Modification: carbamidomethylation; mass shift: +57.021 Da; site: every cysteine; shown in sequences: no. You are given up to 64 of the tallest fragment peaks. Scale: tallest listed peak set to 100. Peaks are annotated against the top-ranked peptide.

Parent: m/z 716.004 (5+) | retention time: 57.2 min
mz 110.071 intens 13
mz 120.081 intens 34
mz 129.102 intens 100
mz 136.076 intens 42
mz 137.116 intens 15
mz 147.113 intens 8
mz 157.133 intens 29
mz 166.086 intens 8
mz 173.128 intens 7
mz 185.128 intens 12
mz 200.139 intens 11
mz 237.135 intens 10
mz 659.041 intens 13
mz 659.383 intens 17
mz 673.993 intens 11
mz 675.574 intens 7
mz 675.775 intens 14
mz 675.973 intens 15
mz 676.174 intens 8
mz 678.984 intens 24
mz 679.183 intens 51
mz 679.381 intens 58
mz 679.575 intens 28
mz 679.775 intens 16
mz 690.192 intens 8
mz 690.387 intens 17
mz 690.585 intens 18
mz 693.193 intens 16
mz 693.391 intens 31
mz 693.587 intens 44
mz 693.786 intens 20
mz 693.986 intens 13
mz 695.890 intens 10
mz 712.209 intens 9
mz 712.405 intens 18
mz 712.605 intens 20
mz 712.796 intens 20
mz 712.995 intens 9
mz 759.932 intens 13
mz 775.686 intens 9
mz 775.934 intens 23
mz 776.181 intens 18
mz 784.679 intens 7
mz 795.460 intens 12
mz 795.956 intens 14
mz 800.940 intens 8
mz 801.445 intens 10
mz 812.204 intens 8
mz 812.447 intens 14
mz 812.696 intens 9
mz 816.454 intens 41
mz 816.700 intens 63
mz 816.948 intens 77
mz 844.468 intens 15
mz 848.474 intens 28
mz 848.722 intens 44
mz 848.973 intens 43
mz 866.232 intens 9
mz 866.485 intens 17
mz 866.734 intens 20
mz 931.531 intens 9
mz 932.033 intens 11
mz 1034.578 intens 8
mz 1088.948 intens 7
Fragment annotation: 147.113 y1 +K; 695.890 y12²⁺; 759.932 y13²⁺ +K; 795.460 y14²⁺ +A; 931.531 y17²⁺ +GSK; 678.984 y29⁵⁺; 693.193 y30⁵⁺ +A; 185.128 b2 +LA; 800.940 b13²⁺; 129.102 y1-H2O; 200.139 y2-H2O; 848.474 b14-H2O²⁺; 848.973 b14-NH3²⁺; 157.133 a2; 712.209 p-H2O⁵⁺; 712.405 p-NH3⁵⁺; 120.081 immonium F; 136.076 immonium Y; 679.183 y29⁵⁺+i; 679.381 y29⁵⁺+2i; 693.391 y30⁵⁺+i; 693.587 y30⁵⁺+2i; 693.786 y30⁵⁺+3i; 712.605 p-NH3⁵⁺+i; 795.956 y14²⁺+i; 801.445 b13²⁺+i; 932.033 y17²⁺+i
Ranking:
1) LAKYNQLLRIEEELGSKAKFAGRNFRNPLAK via the M+1 peak (0.60)
2) none of these (0.40)
Neutral mass: 3574.984 Da (M+1 peak)

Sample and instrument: The specimen is from Homo sapiens. Conditions of this sample: material: cell lysate; method: SILAC, Q Exactive; silac pair: MCF-10A vs MCF-7. Proteolysis: trypsin. Spectra were acquired by HCD fragmentation.